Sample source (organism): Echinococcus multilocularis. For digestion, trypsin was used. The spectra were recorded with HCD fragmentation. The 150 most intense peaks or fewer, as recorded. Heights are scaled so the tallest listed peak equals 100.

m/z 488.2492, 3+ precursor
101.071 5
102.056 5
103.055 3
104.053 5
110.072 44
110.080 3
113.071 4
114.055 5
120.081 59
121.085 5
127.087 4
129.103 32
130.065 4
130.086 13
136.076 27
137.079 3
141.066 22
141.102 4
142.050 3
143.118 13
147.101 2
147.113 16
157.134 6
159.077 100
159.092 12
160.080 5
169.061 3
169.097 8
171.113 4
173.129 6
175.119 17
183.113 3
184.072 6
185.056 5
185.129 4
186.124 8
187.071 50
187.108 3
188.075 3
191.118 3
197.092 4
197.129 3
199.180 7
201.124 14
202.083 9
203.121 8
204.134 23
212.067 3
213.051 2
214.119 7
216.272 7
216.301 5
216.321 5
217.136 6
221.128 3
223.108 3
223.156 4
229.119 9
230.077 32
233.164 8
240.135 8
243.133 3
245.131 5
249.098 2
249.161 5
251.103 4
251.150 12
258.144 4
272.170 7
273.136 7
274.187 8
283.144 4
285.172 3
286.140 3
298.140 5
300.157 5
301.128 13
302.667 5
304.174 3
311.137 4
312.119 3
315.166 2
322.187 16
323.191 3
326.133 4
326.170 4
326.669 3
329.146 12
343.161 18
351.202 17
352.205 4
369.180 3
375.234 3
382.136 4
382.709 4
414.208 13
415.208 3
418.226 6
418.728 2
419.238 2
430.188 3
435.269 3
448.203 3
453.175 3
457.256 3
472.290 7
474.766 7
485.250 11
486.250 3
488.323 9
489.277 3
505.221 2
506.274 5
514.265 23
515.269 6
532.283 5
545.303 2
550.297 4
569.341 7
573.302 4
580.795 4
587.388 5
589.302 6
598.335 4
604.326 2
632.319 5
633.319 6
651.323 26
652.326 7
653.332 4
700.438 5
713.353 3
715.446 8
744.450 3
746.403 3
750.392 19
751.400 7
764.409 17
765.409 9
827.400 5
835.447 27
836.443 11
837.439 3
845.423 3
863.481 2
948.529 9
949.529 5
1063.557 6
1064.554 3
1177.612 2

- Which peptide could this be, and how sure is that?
  1. DAVNDLALHYFGK: 99%

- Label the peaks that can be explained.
  147.113 → y1
204.134 → y2
351.202 → y3
514.265 → y4
651.323 → y5
326.170 → y5(2+)
764.409 → y6
382.709 → y6(2+)
835.447 → y7
418.226 → y7(2+)
948.529 → y8
474.766 → y8(2+)
1063.557 → y9
532.283 → y9(2+)
1177.612 → y10
589.302 → y10(2+)
187.071 → b2
286.140 → b3
129.103 → y1-H2O
130.086 → y1-NH3
186.124 → y2-H2O
187.108 → y2-NH3
580.795 → y10-NH3(2+)
169.061 → b2-H2O
159.077 → a2
258.144 → a3
143.118 → int AV-CO
157.134 → int LA-CO
171.113 → int AV
185.129 → int LA
201.124 → int DL-CO
202.083 → int ND-CO
214.119 → int VN
223.156 → int LH-CO
229.119 → int DL
230.077 → int ND
251.150 → int LH
273.136 → int HY-CO
283.144 → int YF-CO
300.157 → int DLA
301.128 → int HY
311.137 → int YF
322.187 → int ALH
329.146 → int VND
343.161 → int NDL
435.269 → int LALH
485.250 → int ALHY
505.221 → int HYFG
110.072 → Imm-H
120.081 → Imm-F
136.076 → Imm-Y
121.085 → Imm-F+i
137.079 → Imm-Y+i
160.080 → a2+i
188.075 → b2+i
323.191 → int ALH+i
326.669 → y5(2+)+i
352.205 → y3+i
418.728 → y7(2+)+i
486.250 → int ALHY+i
515.269 → y4+i
652.326 → y5+i
653.332 → y5+2i
765.409 → y6+i
836.443 → y7+i
837.439 → y7+2i
949.529 → y8+i
1064.554 → y9+i